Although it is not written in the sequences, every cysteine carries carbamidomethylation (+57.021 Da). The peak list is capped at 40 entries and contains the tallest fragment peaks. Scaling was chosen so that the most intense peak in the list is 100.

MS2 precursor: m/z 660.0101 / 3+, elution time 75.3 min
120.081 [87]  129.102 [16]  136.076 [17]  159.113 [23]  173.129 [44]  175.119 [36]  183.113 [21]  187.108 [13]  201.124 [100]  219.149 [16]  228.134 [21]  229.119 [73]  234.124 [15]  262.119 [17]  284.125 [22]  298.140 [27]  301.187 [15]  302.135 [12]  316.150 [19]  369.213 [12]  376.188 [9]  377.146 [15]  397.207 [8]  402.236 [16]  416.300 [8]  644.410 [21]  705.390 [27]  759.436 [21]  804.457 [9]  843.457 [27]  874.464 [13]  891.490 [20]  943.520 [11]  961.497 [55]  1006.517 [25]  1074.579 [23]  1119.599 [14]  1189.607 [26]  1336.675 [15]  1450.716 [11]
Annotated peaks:
- 175.119: y1+ +R
- 416.300: y3+ +IK
- 644.410: y5+ +EV
- 759.436: y6+ +D
- 874.464: y7+ +D
- 961.497: y8+ +S
- 1074.579: y9+ +I
- 1189.607: y10+ +D
- 1336.675: y11+ +F
- 1450.716: y12+ +N
- 229.119: b2+ +ID
- 316.150: b3+ +S
- 298.140: b3-H2O+
- 397.207: b4-H2O+
- 201.124: a2+
- 159.113: int. SV-CO
- 187.108: int. SV
- 228.134: int. IN
- 234.124: int. NF-CO
- 262.119: int. NF
- 284.125: int. DSV-H2O
- 302.135: int. DSV
- 376.188: int. FDI
- 377.146: int. NFD
- 120.081: immonium F
Putative peptide: IDSVINFDISDDEVIKR [99%]
Monoisotopic mass: 1977.0055 Da; Source protein: Adenylate kinase (adk, Q73NP0); Location: 102-118; Neutral mass: 1977.008 Da; Order taken from the database: I1-D2, V4-I5, E13-V14, I15-K16

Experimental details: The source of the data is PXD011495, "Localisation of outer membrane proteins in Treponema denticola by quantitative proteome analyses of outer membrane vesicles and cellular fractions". The specimen is from Treponema denticola ATCC 35405. Experimental condition: strain: ATCC 35405. Cleavage enzyme: trypsin. Mass spectrometer: Q Exactive. Fragmentation method: HCD.